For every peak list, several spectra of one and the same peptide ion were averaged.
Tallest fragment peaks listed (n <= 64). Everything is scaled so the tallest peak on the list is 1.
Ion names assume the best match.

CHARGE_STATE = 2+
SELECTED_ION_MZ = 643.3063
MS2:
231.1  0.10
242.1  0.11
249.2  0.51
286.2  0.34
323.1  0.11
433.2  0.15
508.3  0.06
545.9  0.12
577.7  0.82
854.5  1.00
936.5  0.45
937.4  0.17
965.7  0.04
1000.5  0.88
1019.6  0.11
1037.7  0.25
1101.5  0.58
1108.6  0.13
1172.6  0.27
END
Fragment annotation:
1000.5: y10
1101.5: y11
1172.6: y12
286.2: b3
433.2: b4
Putative IDs:
#1 IATM(ox)GSTGTSSTR - 0.90
Elemental formula: C49H88N16O22S | Calculated mass: 1284.5980 Da | Species: Escherichia coli | Stretches of unproven order: G5-R13

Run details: Organism(s): Escherichia coli. Fragmentation | HCD. Fragment tolerance: 0.5 m/z.